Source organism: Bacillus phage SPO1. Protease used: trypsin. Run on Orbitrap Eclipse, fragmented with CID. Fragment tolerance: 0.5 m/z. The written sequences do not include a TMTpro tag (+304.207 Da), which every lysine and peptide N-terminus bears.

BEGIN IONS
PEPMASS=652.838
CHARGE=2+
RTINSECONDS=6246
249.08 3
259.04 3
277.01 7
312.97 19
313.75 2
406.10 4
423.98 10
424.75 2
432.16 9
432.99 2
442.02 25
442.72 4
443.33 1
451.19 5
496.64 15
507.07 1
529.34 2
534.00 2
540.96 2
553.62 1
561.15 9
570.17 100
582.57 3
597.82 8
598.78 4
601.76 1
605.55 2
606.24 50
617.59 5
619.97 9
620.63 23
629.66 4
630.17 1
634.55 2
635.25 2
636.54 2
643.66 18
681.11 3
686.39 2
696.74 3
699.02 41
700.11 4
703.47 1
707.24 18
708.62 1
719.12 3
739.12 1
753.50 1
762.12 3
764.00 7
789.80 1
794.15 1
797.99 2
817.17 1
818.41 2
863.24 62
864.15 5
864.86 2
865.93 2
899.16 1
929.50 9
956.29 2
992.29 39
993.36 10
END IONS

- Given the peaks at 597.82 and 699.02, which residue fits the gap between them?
  That is a gap of 101.20, so it matches threonine (T) (residue mass 101.05).

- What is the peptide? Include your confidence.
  {"TTVTGVEM(ox)F": 0.99}

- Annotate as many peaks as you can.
  y2 = 312.97, y3 = 442.02, y5 = 597.82, y6 = 699.02, b1 = 406.10, b3 = 606.24, b4 = 707.24, b6 = 863.24, b7 = 992.29, y3-H2O = 423.98, y6-H2O = 681.11, precursor-H2O^2 = 643.66, y5 M+1 = 598.78, y6 M+1 = 700.11, b6 M+1 = 864.15, b7 M+1 = 993.36

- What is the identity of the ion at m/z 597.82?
  mz=597.82; ion=y5; description=the last 5 residues (GVEMF), charge 1+

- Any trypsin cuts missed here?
  No site was missed.

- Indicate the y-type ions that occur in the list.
  y2, y3, y5 and y6.

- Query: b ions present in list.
  b1, b3, b4, b6 and b7.